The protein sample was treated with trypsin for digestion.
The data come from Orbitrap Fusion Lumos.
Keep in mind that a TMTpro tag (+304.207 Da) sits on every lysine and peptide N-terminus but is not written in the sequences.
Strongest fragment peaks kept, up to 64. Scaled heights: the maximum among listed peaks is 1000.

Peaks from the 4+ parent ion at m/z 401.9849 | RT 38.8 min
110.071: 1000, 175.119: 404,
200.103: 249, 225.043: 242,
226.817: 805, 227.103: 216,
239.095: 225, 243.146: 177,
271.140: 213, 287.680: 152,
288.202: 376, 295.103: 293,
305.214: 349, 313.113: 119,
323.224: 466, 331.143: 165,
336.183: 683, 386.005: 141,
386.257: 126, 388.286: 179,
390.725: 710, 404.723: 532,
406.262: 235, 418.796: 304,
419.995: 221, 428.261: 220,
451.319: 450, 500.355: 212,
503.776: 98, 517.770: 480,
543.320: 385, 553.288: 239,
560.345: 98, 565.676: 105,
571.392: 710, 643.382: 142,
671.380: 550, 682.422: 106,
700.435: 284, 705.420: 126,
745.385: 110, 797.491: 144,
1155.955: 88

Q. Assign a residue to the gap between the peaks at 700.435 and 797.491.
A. Difference 97.056, in line with proline (P) (residue mass 97.053).

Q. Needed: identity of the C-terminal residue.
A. Arginine, i.e. R.

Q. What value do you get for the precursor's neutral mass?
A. The neutral mass is 1603.910 Da, from (m/z − 1.00728) × 4.

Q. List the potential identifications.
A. THQHPEAVLIR
Probability correct: 99%
Other possibilities: none in contention

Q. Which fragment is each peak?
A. 110.071 is Imm-H, 175.119 is y1+, 227.103 is int PE, 288.202 is y2+, 305.214 is cleaved tag, 404.723 is b4++, 406.262 is b1+, 500.355 is y4+, 517.770 is b6++, 543.320 is b2+, 553.288 is b7++, 571.392 is y5+, 643.382 is a3+, 671.380 is b3+, 682.422 is y6-H2O+, 700.435 is y6+, 797.491 is y7+

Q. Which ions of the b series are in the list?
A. b1, b2, b3, b4, b6 and b7.

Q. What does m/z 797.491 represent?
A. It is y7+ at m/z 797.491: the last 7 residues (PEAVLIR), charge 1+.

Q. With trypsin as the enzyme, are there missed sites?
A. There are none.